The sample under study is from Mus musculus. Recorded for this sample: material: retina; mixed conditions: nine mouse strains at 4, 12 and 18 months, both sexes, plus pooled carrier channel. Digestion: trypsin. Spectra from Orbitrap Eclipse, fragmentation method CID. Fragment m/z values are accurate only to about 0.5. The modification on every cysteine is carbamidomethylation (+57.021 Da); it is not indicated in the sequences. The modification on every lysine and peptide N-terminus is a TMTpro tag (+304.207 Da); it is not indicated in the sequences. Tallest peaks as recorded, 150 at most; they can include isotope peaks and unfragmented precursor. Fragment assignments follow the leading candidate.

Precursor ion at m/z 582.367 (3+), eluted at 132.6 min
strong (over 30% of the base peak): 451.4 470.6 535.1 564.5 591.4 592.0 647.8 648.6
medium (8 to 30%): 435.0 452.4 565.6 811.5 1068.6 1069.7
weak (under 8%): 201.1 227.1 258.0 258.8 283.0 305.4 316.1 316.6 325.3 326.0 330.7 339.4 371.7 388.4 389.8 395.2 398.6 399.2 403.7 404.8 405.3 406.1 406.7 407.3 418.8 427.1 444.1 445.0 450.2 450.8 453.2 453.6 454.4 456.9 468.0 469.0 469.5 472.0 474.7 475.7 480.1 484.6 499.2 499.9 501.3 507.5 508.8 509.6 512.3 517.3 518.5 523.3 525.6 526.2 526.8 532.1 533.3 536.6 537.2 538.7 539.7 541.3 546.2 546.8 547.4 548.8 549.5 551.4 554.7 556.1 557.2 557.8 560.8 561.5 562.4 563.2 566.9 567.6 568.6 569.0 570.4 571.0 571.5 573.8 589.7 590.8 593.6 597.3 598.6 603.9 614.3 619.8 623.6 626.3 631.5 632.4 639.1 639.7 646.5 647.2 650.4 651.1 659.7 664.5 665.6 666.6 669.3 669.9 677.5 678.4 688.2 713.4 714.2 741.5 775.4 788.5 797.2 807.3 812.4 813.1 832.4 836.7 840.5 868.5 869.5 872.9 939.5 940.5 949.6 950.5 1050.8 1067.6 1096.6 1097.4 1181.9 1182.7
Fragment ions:
y(3)²⁺	339.4
b(5)²⁺	435.0
y(1)	451.4
b(6)²⁺	470.6
b(7)²⁺	535.1
y(2)	564.5
y(2) iso1	565.6
b(8)²⁺	591.4
y(9)²⁺ or b(9)²⁺	647.8
b(3)	664.5
b(3) iso1	665.6
y(3)	677.5
y(3) iso1	678.4
b(4)	811.5
b(4) iso1	812.4
b(5)	868.5
b(5) iso1	869.5
b(7)	1068.6
Candidate: FVLFGAEILK [very high, 99%]
Modified residues: only the fixed ones
Theoretical neutral mass: 1744.0784 Da
Intensity explained: 56%
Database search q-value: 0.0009
From protein: Transaldolase (Taldo1, Q93092)
Position in protein: 88-97
Protein's organism: Mus musculus
Cleavage: one end was not made by the enzyme